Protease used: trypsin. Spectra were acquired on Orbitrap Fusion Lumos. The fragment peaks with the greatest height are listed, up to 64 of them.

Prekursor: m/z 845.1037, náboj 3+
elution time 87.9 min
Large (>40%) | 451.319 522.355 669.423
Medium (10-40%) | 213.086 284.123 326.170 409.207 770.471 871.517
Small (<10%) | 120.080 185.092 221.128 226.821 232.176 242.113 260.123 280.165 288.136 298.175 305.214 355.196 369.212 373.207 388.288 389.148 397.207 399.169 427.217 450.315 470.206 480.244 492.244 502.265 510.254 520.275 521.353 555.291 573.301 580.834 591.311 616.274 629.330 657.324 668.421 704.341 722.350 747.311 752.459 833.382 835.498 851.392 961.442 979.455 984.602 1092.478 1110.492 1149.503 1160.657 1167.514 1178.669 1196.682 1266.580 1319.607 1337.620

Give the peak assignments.
- y(2), 522.36
- y(1), 451.32
- y(3), 669.42
- y(4), 770.47
- int(PD), 213.09
- y(5), 871.52
- int(PDL), 326.17
- int(APD), 284.12
- b(6)-H2O, 573.30
- b(11), 1167.51
- y(8), 1196.68
- b(9), 979.46
- b(4)-H2O, 355.20
- imm F, 120.08
- int(PDLT), 427.22
- b(7)-H2O, 704.34
- b(3), 260.12
- b(6), 591.31
- b(10), 1110.49
- b(3)-H2O, 242.11
- b(8)-H2O, 833.38
- b(11)-H2O, 1149.50
- b(8), 851.39
- int(PD-CO), 185.09
- b(5)-H2O, 502.27
- b(13), 1337.62
- b(12), 1266.58
- b(9)-H2O, 961.44
- b(7), 722.35
- int(MEQ), 389.15
- tag ion, 305.21
- b(4), 373.21
- b(10)-H2O, 1092.48
- y(6), 984.60
- b(5), 520.28
- int(MGV), 288.14
- int(APDL), 397.21
- y(8)-H2O, 1178.67
- b(13)-H2O, 1319.61
- y(4)-H2O, 752.46

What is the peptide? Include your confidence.
TGTLFAMEQMGVAPDLTTFAK(+304.21) (99%)

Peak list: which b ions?
b3, b4, b5, b6, b7, b8, b9, b10, b11, b12 and b13.